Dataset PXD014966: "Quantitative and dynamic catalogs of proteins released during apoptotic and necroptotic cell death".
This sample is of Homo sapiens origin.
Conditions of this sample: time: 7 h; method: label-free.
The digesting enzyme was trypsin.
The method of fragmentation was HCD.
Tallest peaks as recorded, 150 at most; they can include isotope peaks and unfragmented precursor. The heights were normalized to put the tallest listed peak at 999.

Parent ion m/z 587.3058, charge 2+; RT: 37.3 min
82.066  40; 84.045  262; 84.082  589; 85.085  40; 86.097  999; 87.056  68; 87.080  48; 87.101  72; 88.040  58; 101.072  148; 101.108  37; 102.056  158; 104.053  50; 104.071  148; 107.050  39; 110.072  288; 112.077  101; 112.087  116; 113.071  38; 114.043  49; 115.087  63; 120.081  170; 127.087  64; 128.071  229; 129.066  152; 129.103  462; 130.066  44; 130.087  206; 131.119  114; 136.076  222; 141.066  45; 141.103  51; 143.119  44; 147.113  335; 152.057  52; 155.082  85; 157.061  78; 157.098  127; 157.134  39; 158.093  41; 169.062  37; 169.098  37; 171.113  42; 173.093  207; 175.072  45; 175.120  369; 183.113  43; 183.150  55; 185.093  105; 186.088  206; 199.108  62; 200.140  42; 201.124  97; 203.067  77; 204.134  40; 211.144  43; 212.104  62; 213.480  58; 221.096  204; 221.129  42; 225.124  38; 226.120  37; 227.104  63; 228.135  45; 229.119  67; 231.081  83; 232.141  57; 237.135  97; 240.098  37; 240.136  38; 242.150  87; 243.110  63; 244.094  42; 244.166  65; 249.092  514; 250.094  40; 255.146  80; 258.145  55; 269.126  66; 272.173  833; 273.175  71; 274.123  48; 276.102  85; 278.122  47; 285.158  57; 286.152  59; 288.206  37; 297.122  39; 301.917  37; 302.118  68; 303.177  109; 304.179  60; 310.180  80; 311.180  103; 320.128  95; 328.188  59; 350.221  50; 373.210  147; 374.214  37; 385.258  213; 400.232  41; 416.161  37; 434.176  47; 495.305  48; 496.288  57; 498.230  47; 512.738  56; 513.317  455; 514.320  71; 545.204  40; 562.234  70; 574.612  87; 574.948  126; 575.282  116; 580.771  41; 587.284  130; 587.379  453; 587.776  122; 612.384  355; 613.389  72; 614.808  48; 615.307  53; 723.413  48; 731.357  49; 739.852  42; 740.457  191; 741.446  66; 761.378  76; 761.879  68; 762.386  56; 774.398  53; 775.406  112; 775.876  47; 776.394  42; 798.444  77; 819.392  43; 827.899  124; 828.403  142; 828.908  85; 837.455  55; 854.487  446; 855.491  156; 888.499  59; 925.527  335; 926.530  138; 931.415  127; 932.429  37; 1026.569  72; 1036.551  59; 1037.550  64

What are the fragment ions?
y1 = 175.120 | y2 = 272.173 | y3 = 385.258 | y4 = 513.317 | y5 = 612.384 | y7 = 854.487 | y8 = 925.527 | y9 = 1026.569 | b2 = 249.092 | b3 = 320.128 | b4 = 434.176 | b5 = 562.234 | y1-NH3 = 158.093 | y2-NH3 = 255.146 | y4-H2O = 495.305 | y4-NH3 = 496.288 | y6-NH3 = 723.413 | y7-NH3 = 837.455 | b2-CH4SO = 185.093 | b2-H2O = 231.081 | b3-H2O = 302.118 | b4-H2O = 416.161 | b5-CH4SO = 498.230 | b5-NH3 = 545.204 | a2 = 221.096 | immonium Q-NH3 = 84.045 | immonium L/I = 86.097 | immonium N = 87.056 | immonium Q = 101.072 | immonium M = 104.053 | immonium R-NH3 = 112.087 | immonium L/I iso1 = 87.101 | b2 iso1 = 250.094 | y2 iso1 = 273.175 | y4 iso1 = 514.320 | y5 iso1 = 613.389 | y7 iso1 = 855.491 | y8 iso1 = 926.530

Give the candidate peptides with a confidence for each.
1. M(+15.99)TANQVQIPR (prob. 99%)

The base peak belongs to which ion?
Ion immonium L/I is the peak at m/z 86.097: the immonium ion of leucine or isoleucine.

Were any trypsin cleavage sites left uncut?
There are none.

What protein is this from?
Lysosome-associated membrane glycoprotein 5 (LAMP5, Q9UJQ1), residues 262 to 271.